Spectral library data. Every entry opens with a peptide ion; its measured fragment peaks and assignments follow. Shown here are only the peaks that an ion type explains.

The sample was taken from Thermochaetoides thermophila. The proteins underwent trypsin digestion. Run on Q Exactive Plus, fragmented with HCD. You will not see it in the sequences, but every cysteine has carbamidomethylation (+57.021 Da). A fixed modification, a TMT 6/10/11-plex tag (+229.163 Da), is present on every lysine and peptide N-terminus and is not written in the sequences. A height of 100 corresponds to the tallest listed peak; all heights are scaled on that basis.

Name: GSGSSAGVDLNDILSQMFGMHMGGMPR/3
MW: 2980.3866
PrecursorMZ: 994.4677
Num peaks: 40
110.071 11 immonium H
120.080 7 immonium F
175.118 7 y1
201.123 15 internal LS
216.098 6 internal SQ
229.117 6 internal DL
230.076 9 internal ND
230.170 15 tag ion
255.144 6 y2-NH3
272.124 14 internal GVD
272.171 14 y2
343.160 25 internal DLN
393.180 9 y7++
458.187 30 internal DLND
517.252 35 y5
518.273 11 b4
560.745 8 y10++
605.308 21 b5
648.295 33 y6
648.352 6 a6
676.344 46 b6
681.784 13 y12-NH3++
733.365 63 b7
733.810 10 y13++
785.353 32 y7
804.440 13 a8
832.434 85 b8
916.390 12 y8
947.460 100 b9
973.413 54 y9
1060.541 23 b10
1120.481 68 y10
1174.587 13 b11
1251.522 46 y11
1289.614 78 b12
1379.585 16 y12
1402.697 25 b13
1466.614 51 y13
1515.771 9 b14
1579.684 33 y14
Estimated probability: 0.99

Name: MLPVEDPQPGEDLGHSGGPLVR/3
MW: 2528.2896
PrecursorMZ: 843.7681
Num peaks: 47
110.071 5 immonium H
175.118 7 y1
198.123 4 internal PQ-CO
226.118 16 internal PQ
230.170 7 tag ion
245.076 4 internal ED
284.123 6 internal PGE
333.215 3 a1
341.143 4 internal DPQ
361.209 16 b1
399.150 14 internal PGED
411.731 5 y8++
441.197 7 internal PVED
446.298 3 a2
474.293 42 b2
484.322 2 y4
496.783 4 y10++
541.343 3 y5
554.293 2 y11++
571.350 3 b3
598.366 10 y6
642.420 3 a4
670.414 22 b4
685.397 22 y7
686.851 5 y14-H2O++
695.855 46 y14++
751.374 5 y15-NH3++
771.458 4 a5
799.458 18 b5
808.411 6 y16++
822.456 13 y8
837.768 2 p-H2O+++
838.092 3 p-NH3+++
879.477 31 y9
896.475 2 b6-H2O
914.483 100 b6
992.561 15 y10
1107.589 9 y11
1111.598 8 a8
1139.593 25 b8
1236.625 4 y12
1372.688 3 y14-H2O
1373.684 5 y14-NH3
1390.704 58 y14
1501.734 3 y15-NH3
1502.737 3 y15-NH3 isotope
1615.822 3 y16
Estimated probability: 0.99

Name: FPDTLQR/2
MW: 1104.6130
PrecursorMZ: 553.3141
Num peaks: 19
112.087 5 immonium R-NH3
120.080 23 immonium F
158.092 7 y1-NH3
175.119 49 y1
230.170 100 tag ion
286.150 13 y2-NH3
349.243 23 a1
377.238 48 b1
517.307 81 y4
544.310 6 p-H2O++
544.801 7 p-NH3++
589.317 65 b3
690.365 40 b4
712.360 8 y6-NH3
729.386 66 y6
775.452 9 a5
803.449 24 b5
903.514 6 a6
931.503 13 b6
Estimated probability: 0.95

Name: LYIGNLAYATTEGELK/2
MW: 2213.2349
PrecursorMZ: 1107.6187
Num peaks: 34
136.075 5 immonium Y
230.170 100 tag ion
315.258 29 a1
343.253 67 b1
376.274 63 y1
478.322 15 a2
489.359 41 y2
506.316 84 b2
591.407 12 a3
618.402 8 y3
619.400 50 b3
675.422 48 y4
762.472 13 a5
790.464 56 b5
804.467 17 y5
875.552 15 a6
903.549 44 b6
905.507 23 y6
974.584 51 b7
1006.562 33 y7
1077.596 43 y8
1098.618 16 p-H2O++
1099.115 38 p-NH3++
1109.652 7 a8
1137.650 32 b8
1208.686 17 b9
1222.638 5 y9-H2O
1240.659 37 y9
1309.743 8 b10
1311.697 42 y10
1424.777 12 y11
1538.816 5 y12
1539.819 8 b12
1595.846 17 y13
Estimated probability: 0.99